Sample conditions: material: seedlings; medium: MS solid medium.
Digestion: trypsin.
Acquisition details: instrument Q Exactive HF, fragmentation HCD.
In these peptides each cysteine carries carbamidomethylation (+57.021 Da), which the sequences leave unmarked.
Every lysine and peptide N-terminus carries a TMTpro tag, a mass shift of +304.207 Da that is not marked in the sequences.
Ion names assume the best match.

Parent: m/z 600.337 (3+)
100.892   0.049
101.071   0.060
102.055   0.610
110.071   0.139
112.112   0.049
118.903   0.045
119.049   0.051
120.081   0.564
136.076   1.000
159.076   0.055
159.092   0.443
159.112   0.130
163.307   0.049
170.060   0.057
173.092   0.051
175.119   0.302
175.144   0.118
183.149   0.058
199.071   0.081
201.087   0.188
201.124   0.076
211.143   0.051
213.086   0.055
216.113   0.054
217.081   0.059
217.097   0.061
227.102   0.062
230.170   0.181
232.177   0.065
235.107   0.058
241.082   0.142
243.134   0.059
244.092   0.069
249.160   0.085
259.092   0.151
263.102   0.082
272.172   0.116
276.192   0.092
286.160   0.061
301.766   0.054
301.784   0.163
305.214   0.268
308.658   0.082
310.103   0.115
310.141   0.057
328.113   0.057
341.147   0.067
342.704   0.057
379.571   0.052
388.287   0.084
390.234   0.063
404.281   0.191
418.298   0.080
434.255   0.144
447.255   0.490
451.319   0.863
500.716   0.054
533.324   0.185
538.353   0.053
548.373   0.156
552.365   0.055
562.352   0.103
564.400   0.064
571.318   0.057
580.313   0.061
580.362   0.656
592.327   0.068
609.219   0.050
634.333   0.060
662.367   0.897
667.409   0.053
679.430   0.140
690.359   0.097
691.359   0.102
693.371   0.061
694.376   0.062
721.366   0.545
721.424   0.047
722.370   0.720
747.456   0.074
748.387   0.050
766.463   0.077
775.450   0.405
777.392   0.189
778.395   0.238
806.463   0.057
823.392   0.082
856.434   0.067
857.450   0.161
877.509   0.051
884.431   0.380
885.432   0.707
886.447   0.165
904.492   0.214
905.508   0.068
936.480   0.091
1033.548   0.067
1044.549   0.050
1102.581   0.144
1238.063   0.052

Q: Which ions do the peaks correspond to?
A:
662.37 b3
451.32 y1
580.36 y2
102.06 immonium E
775.45 b4
305.21 intact tag
904.49 b5
404.28 b1
533.32 b2
679.43 y3
562.35 y2-18
766.46 y4
747.46 a4

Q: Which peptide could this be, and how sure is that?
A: VEEIEESVEK (confidence 99%)

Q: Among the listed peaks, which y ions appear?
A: y1, y2, y3 and y4.

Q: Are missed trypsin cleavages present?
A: It has none.

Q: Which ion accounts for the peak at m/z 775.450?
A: The ion at m/z 775.450 is b4, corresponding to the first 4 residues (VEEI), charge 1+.

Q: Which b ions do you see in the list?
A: b1, b2, b3, b4 and b5.